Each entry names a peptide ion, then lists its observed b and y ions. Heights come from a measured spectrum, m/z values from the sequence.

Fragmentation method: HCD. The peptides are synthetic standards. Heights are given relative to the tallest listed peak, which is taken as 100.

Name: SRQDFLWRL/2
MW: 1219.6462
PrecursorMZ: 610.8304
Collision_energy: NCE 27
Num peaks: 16
132.102 4 y1
244.140 17 b2
288.203 11 y2
372.199 3 b3
467.233 4 b7++
474.282 17 y3
487.226 100 b4
545.283 62 b8++
567.314 4 y8++
587.366 15 y4
634.294 13 b5
734.435 100 y5
747.378 49 b6
849.462 22 y6
933.458 27 b7
977.520 39 y7

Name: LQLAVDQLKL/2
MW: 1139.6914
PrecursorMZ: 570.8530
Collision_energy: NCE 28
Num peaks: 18
132.102 2 y1
242.150 76 b2
260.197 10 y2
355.234 15 b3
373.281 3 y3
426.271 5 b4
450.282 2 y8++
501.340 5 y4
505.306 11 b9++
514.311 3 y9++
525.340 2 b5
616.366 14 y5
640.366 7 b6
715.435 18 y6
786.472 44 y7
881.509 4 b8
899.556 100 y8
1027.615 4 y9

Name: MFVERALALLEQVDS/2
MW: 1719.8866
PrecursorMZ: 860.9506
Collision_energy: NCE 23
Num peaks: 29
106.050 3 y1
221.077 10 y2
279.116 11 b2
320.145 14 y3
378.185 5 b3
448.204 28 y4
459.747 3 b8++
516.289 19 b9++
572.831 17 b10++
577.246 33 y5
637.352 39 b11++
663.328 6 b5
690.330 31 y6
701.382 57 b12++
734.365 11 b6
750.916 48 b13++
795.430 4 y14++
803.415 20 y7
808.429 14 b14++
847.449 56 b7
874.452 17 y8
918.487 60 b8
1031.571 100 b9
1144.655 89 b10
1214.674 3 y11
1273.697 43 b11
1343.717 3 y12
1401.756 26 b12
1500.824 4 b13

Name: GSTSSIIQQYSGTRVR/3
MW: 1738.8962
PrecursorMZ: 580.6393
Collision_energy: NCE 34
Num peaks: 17
145.061 6 b2
175.119 11 y1
274.187 2 y2
338.198 2 y6++
419.730 4 y7++
483.759 14 y8++
547.789 48 y9++
588.358 2 y5
604.331 100 y10++
660.873 54 y11++
675.390 3 y6
704.389 81 y12++
747.905 77 y13++
798.429 27 y14++
838.453 3 y7
966.512 3 y8
1094.570 2 y9

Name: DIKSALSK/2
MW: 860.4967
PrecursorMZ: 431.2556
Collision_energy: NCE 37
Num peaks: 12
147.113 100 y1
229.118 5 b2
234.145 56 y2
258.145 7 b5++
317.200 8 y6++
347.229 16 y3
373.742 9 y7++
418.266 16 y4
444.245 6 b4
505.298 68 y5
515.282 10 b5
633.393 63 y6